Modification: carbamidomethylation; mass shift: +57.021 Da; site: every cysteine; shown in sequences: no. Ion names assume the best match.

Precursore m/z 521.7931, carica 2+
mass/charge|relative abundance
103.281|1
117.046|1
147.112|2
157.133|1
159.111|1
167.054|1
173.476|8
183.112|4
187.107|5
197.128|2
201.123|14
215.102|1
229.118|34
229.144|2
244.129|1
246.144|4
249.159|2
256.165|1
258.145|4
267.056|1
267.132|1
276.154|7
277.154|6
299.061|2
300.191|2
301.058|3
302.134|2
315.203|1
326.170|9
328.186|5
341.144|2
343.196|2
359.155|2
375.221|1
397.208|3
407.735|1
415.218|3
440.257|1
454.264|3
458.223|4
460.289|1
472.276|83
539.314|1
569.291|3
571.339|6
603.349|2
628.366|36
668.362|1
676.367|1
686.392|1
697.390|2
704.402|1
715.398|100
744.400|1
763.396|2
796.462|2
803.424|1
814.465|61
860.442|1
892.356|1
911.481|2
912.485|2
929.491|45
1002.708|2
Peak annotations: y1 (147.112), internal VS-CO (159.111), internal VS (187.107), internal VP (197.128), a2 (201.123), internal DV (215.102), b2 (229.118), internal VSG (244.129), y2-H2O (258.145), y2 (276.154), a3 (300.191), internal DVS (302.134), internal PVE (326.170), b3 (328.186), internal VSGV (343.196), internal DVSG (359.155), y3 (375.221), b4-H2O (397.208), y8^2+ (407.735), b4 (415.218), y4-H2O (454.264), y4 (472.276), y5 (571.339), y6 (628.366), b7 (668.362), y7-H2O (697.390), y7 (715.398), y8-H2O (796.462), y8 (814.465), y9-H2O (911.481), y9-H2O isotope (912.485), y9 (929.491)
Proposed sequence: IDVSGVPVEK (very strong)
Elemental formula: C46H79N11O16 | Explained intensity: 87% | Protein: 60S ribosomal protein L6 (rpl6, B6K4V2) | Protein positions: 109-118 | Neutral mass: 1041.572 Da

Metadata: The sample was prepared from Schizosaccharomyces japonicus. Cells lysed in RIPA buffer; biotinylated proteins captured on streptavidin beads, trypsin-digested, desalted on SOLAµ plates; label-free nanoLC-MS/MS (Easy-nLC 1200, 60-min C18 gradient) on Orbitrap Fusion; MaxQuant search. Sample conditions: material: vegetative cells; genotype: Pab2-TurboID fusion; treatment: bait: Pab2-TurboID proximity labeling; extract: streptavidin enrichment of biotinylated proteins. Digestion of the proteins employed trypsin. Spectra were acquired by HCD fragmentation; the instrument was Orbitrap Fusion.